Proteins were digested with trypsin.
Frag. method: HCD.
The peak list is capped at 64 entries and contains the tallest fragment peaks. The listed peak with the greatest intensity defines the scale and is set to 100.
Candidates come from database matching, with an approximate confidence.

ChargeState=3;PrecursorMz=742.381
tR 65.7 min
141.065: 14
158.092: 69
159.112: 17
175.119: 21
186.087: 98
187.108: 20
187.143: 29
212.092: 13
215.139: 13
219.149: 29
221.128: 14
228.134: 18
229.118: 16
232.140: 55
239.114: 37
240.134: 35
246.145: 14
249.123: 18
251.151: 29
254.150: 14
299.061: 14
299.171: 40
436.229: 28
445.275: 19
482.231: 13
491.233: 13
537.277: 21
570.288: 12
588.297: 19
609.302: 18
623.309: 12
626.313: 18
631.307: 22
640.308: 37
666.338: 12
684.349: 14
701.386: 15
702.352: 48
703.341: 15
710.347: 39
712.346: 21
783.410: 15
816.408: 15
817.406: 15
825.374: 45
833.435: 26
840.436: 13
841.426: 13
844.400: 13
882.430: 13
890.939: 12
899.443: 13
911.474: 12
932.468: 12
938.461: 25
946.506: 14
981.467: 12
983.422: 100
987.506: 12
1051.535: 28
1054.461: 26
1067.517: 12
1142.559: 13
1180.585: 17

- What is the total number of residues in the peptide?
  The peptide is 21 residues long.

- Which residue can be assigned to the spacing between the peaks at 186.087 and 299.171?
  The peaks are 113.084 apart, matching leucine or isoleucine (L/I) with residue mass 113.084.

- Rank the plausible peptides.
  NAIHTFVQSGSHLSATEKANL
ID confidence: 0.99

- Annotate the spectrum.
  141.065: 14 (?)
158.092: 69 (a2)
159.112: 17 (?)
175.119: 21 (?)
186.087: 98 (b2)
187.108: 20 (?)
187.143: 29 (?)
212.092: 13 (?)
215.139: 13 (?)
219.149: 29 (?)
221.128: 14 (?)
228.134: 18 (y2-H2O)
229.118: 16 (y2-NH3)
232.140: 55 (?)
239.114: 37 (?)
240.134: 35 (?)
246.145: 14 (y2)
249.123: 18 (?)
251.151: 29 (?)
254.150: 14 (?)
299.061: 14 (?)
299.171: 40 (b3)
436.229: 28 (b4)
445.275: 19 (y4)
482.231: 13 (?)
491.233: 13 (?)
537.277: 21 (b5)
570.288: 12 (?)
588.297: 19 (?)
609.302: 18 (?)
623.309: 12 (?)
626.313: 18 (?)
631.307: 22 (b12-H2O²⁺)
640.308: 37 (b12²⁺)
666.338: 12 (b6-H2O)
684.349: 14 (b6)
701.386: 15 (?)
702.352: 48 (?)
703.341: 15 (?)
710.347: 39 (?)
712.346: 21 (?)
783.410: 15 (b7)
816.408: 15 (y8-NH3)
817.406: 15 (b16-H2O²⁺)
825.374: 45 (?)
833.435: 26 (y8)
840.436: 13 (?)
841.426: 13 (?)
844.400: 13 (?)
882.430: 13 (b17-NH3²⁺)
890.939: 12 (b17²⁺)
899.443: 13 (?)
911.474: 12 (b8)
932.468: 12 (?)
938.461: 25 (?)
946.506: 14 (y9)
981.467: 12 (b9-NH3)
983.422: 100 (?)
987.506: 12 (?)
1051.535: 28 (?)
1054.461: 26 (?)
1067.517: 12 (?)
1142.559: 13 (b11)
1180.585: 17 (?)

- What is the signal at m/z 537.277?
  m/z 537.277 is identified as b5, representing the first 5 residues (NAIHT), charge 1+.